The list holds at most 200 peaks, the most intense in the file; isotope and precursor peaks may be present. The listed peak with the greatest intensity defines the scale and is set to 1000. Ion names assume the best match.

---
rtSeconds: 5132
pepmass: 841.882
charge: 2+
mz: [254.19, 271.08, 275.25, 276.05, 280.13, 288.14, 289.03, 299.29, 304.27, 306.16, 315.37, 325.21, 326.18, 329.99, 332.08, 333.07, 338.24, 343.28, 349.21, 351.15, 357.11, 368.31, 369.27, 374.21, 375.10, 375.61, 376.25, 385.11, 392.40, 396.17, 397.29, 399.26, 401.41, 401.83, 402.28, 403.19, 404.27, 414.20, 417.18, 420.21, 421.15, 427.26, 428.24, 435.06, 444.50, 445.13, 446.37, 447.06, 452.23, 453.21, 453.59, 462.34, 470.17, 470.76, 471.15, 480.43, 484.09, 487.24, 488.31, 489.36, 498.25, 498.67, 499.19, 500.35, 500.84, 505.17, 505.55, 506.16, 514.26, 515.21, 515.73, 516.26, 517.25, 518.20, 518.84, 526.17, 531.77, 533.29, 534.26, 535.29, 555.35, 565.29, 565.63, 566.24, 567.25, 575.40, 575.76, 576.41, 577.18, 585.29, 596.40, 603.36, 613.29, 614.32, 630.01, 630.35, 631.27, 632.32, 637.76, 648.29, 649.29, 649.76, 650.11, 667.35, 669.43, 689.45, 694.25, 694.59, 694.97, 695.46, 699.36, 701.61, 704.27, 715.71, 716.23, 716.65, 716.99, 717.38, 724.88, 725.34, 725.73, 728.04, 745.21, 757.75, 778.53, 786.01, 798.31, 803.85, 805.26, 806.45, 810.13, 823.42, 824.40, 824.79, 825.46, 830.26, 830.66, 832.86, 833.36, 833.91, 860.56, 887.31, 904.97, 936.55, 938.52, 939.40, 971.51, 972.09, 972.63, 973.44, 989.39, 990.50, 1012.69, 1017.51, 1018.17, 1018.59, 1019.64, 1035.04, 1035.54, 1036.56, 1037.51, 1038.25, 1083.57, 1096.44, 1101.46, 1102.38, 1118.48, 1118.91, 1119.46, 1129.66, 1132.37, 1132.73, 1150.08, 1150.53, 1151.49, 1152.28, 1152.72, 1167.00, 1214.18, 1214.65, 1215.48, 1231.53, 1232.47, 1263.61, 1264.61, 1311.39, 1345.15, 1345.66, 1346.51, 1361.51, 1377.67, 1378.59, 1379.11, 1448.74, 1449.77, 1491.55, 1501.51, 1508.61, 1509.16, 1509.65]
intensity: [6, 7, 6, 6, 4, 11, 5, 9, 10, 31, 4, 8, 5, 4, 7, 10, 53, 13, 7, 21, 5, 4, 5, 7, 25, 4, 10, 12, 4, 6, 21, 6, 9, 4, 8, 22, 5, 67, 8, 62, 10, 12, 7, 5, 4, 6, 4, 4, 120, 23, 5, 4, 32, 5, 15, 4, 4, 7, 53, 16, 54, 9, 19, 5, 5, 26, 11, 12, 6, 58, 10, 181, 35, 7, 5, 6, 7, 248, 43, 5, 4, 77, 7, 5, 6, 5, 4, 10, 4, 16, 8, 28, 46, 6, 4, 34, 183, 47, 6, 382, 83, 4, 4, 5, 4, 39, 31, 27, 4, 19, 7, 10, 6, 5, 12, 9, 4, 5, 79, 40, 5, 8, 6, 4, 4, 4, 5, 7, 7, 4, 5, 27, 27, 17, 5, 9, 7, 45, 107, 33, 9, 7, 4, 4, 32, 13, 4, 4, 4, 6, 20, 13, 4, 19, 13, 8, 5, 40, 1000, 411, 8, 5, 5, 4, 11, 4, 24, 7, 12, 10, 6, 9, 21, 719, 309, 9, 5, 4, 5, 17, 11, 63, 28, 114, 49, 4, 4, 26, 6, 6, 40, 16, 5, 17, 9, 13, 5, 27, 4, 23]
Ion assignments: 338.24: y2 +YR; 452.23: y3 +N; 565.29: y4 +I; 694.25: y5 +E; 823.42: y6 +E; 938.52: y7 +D; 1035.54: y8 +P; 1150.53: y9 +D; 1263.61: y10 +L; 1377.67: y11 +N; 689.45: y11^2; 724.88: y12^2 +A; 306.16: b3 +SFA; 420.21: b4 +N; 533.29: b5 +L; 648.29: b6 +D; 989.39: b9 +PDE; 1118.48: b10 +E; 1231.53: b11 +I; 1345.66: b12 +N; 1508.61: b13 +Y; 403.19: b4-NH3; 515.21: b5-H2O; 516.26: b5-NH3; 630.35: b6-H2O; 631.27: b6-NH3; 832.86: precursor-H2O^2; 404.27: b4-NH3 13C; 421.15: b4 13C; 453.21: y3 13C; 517.25: b5-NH3 13C; 534.26: b5 13C; 649.29: b6 13C; 939.40: y7 13C; 990.50: b9 13C; 1036.56: y8 13C; 1151.49: y9 13C; 1232.47: b11 13C; 1264.61: y10 13C; 1346.51: b12 13C; 1378.59: y11 13C
Top hit: SFANLDPDEEINYR 0.99
Modifications: none
Calculated mass: 1681.7584 Da
Matched intensity: 73%
Bond coverage: 12 of 13
From protein: Photosynthesis system II assembly factor Ycf48/Hcf136-like domain-containing protein (AB1Y20_020750, A0AB34K0B2)
Residues: 115-128
Order not shown by the fragments: S1-F2

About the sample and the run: Origin (species): Prymnesium parvum. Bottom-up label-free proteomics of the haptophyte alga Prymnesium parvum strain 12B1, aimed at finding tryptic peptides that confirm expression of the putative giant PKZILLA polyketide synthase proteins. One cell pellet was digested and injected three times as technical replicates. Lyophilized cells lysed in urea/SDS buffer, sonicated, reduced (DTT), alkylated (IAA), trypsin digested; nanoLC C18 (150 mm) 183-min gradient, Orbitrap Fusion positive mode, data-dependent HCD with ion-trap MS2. The peptides come from proteins digested with trypsin. The mass spectrometer used was Orbitrap Fusion, with CID as the fragmentation method. MS2 resolution: low (0.5 m/z tolerance).